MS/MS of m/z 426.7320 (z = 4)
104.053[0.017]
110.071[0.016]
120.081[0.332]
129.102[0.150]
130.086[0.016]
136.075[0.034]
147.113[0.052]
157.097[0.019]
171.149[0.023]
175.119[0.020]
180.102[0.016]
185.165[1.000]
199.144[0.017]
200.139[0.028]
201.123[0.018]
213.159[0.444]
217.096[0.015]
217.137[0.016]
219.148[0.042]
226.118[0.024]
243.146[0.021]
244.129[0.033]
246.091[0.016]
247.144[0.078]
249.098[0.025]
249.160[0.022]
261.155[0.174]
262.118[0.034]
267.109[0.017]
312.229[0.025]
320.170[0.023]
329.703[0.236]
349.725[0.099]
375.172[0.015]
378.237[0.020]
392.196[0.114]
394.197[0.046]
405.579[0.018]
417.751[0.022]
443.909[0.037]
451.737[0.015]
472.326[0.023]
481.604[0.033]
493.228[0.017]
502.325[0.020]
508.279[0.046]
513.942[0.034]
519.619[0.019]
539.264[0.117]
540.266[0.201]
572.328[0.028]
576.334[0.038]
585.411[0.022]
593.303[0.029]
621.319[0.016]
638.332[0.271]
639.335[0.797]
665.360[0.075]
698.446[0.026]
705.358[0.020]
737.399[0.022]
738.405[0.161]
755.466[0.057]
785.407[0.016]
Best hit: FNIGEKLEDVRVER
Probability: 99%
Modifications: none
Formula: C74H122N22O24
Calculated mass: 1702.9002 Da
Explained intensity: 16%
Cleavages seen: 8 of 13
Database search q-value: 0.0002
Neutral mass: 1702.899 Da
Explained peaks: 120.081 imm. F, 175.119 y1, 262.118 b2, 329.703 y5++, 443.909 y11+++, 451.737 y7++, 481.604 y12+++, 508.279 y8++, 519.619 y13+++, 572.328 y9++, 665.360 y11++
Likely co-fragmented peptide: LVVFMNK (2+, m/z 425.75): 147.113 y1, 213.159 b2, 261.155 y2, 312.229 b3, 392.196 y3, 539.264 y4, 638.332 y5, 737.399 y6

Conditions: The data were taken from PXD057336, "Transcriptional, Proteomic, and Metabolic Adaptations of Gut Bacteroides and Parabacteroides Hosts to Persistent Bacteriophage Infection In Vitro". Digestion enzyme: trypsin. Fragmentation by HCD; spectra measured on Orbitrap Exploris 480.